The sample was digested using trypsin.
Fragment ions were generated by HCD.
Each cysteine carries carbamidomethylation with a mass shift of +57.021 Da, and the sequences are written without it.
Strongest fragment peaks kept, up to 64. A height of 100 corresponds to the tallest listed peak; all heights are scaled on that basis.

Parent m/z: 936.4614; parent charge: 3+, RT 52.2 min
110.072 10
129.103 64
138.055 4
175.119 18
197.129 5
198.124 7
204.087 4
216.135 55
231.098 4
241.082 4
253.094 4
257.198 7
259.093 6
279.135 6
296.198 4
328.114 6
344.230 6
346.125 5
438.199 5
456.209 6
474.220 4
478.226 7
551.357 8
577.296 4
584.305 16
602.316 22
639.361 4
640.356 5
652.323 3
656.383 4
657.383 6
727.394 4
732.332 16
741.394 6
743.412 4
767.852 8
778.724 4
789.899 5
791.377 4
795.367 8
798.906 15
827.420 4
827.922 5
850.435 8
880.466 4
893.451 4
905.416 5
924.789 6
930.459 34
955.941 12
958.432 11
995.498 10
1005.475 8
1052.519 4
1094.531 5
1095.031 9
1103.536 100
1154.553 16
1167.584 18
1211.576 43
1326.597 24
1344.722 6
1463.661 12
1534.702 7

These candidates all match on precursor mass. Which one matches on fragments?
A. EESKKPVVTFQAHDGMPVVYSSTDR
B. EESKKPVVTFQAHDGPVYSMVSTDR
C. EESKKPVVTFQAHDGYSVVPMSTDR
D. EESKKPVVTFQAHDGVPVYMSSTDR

B
Matched b and y ions: 22 for A, 25 for B, 22 for C and 23 for D.

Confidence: 99%
What each peak is:
- y20²⁺, 1103.536
- int SK, 216.135
- y11, 1211.576
- parent-H2O³⁺, 930.459
- y12, 1326.597
- b5, 602.316
- y1, 175.119
- y21²⁺, 1167.584
- b5-H2O, 584.305
- y10, 1154.553
- y13²⁺, 732.332
- b14²⁺, 798.906
- y17²⁺, 955.941
- y13, 1463.661
- y8, 958.432
- immonium H, 110.072
- y20-NH3²⁺, 1095.031
- y7, 795.367
- y18²⁺, 1005.475
- y23³⁺, 850.435
- y14²⁺, 767.852
- int SK-H2O, 198.124
- y14, 1534.702
- int KK, 257.198
- y4, 478.226
- int SKK, 344.230
- b13²⁺, 741.394
- b12, 1344.722
- b3-H2O, 328.114
- b4-H2O, 456.209
- b2, 259.093
- y16²⁺, 905.416
- b14-H2O²⁺, 789.899
- y20-H2O²⁺, 1094.531
- int PV, 197.129
- b15²⁺ 13C, 827.922
- b3, 346.125
- a2, 231.098
- b4, 474.220
- int PVV, 296.198
- b2-H2O, 241.082
- b15²⁺, 827.420
- int HD, 253.094
- y5, 577.296
- y24³⁺, 893.451